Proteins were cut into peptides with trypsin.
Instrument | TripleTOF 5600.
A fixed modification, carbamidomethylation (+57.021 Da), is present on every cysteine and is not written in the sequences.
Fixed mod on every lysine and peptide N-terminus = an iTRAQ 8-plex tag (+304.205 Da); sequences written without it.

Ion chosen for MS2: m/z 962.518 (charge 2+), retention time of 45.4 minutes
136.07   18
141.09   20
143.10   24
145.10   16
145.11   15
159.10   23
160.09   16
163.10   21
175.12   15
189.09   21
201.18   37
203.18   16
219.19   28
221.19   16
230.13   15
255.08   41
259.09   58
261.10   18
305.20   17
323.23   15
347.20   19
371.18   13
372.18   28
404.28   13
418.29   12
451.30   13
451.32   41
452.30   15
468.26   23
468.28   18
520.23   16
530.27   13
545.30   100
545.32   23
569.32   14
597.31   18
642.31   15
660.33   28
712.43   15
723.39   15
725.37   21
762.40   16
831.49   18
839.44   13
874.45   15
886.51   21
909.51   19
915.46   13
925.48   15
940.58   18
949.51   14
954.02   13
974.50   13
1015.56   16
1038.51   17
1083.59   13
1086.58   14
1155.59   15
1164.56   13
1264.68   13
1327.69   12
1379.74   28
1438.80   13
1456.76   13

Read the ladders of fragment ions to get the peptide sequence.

Precursor (2+) at m/z 962.518: neutral mass 1923.021 Da.

The y-ion series, read from the C-terminus, with a start of 19.018 (water plus a proton):
y1 175.12: +156.10 = R
y 545.30: +370.18 = a gap of unknown composition
y 660.33: +115.03 = maybe D
y 886.51: +226.18 = maybe L/I + L/I
y 1015.56: +129.05 = E
y 1086.58: +71.02 = A
y 1456.76: +370.18 = a gap of unknown composition
What is left from the last y ion to MH+: 467.27 = Y with the terminal +304.21

b series, read from the N-terminus, beginning at a proton (1.007):
b1 468.28: +467.27 = Y with the terminal +304.21
b2 597.31: +129.03 = E
b3 725.37: +128.06 = Q
b5 909.51: +184.14 = tentatively A + L/I, order unknown
b 1379.74: +470.23 = a gap of unknown composition

Joining the ladders at b 725.37 and y 1086.58: 113.09 = L/I

Putting the steps together: YEQLAE{226.18}{115.03}{370.18}R. This is not a full sequence. Mass does not tell L from I, so L stands for either.

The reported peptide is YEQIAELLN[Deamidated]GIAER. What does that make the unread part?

226.18 = LL (calculated 226.168)
115.03 = N[Deamidated] (calculated 115.027)
370.18 = GIAE (calculated 370.185)
Whole peptide: calculated 1923.026 Da, measured 1923.021.

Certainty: 0.99
Assigned peaks: 136.07 [imm Y], 175.12 [y(1)+], 468.28 [b(1)+], 545.30 [y(5)+], 569.32 [a(2)+], 597.31 [b(2)+], 660.33 [y(6)+], 725.37 [b(3)+], 886.51 [y(8)+], 909.51 [b(5)+], 954.02 [p-NH3++], 1015.56 [y(9)+], 1086.58 [y(10)+], 1379.74 [b(9)+], 1456.76 [y(13)+]